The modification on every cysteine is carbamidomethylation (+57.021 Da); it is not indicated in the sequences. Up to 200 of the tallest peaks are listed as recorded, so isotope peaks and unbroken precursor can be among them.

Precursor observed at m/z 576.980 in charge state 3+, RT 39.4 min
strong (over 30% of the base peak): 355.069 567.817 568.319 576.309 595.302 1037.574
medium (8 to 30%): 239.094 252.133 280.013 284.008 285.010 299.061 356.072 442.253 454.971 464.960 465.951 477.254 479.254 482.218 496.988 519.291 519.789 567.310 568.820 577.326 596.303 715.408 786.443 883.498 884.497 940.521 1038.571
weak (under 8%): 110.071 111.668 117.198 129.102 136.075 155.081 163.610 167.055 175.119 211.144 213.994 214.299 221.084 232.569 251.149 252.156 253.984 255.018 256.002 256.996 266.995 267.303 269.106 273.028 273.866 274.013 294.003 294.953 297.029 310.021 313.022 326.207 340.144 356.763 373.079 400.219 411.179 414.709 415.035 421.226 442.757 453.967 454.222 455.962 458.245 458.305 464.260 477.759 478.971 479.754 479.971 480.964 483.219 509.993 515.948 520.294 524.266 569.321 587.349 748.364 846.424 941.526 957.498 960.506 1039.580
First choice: HMAAALPPGPAQEAIVR
Certainty: 99%
Modified residues: none
Molecular formula: C76H125N23O21S
Calculated mass: 1727.9141 Da
Backbone bonds with an ion: 13 of 16
Order taken from the database: H1-M2, A14-V16
Peak labels: imm H 110.071 | internal PG 155.081 | y1 175.119 | internal LP 211.144 | internal PPG 252.133 | b2 269.106 | b3 340.144 | b4 411.179 | b9-H2O²⁺ 414.709 | y8²⁺ 442.253 | y8²⁺ isotope 442.757 | a5 454.222 | y4 458.305 | b5 482.218 | b5 isotope 483.219 | y10²⁺ 519.291 | y10²⁺ isotope 519.789 | y10²⁺ 2nd isotope 520.294 | a6 567.310 | y11²⁺ 567.817 | y11²⁺ isotope 568.319 | y11²⁺ 2nd isotope 568.820 | y11²⁺ 3rd isotope 569.321 | y5 587.349 | b6 595.302 | b6 isotope 596.303 | y6 715.408 | y7 786.443 | b9 846.424 | y8 883.498 | y8 isotope 884.497 | y9 940.521 | y9 isotope 941.526 | y10 1037.574 | y10 isotope 1038.571 | y10 2nd isotope 1039.580

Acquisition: The sample was prepared from Homo sapiens. Fragmentation used: HCD.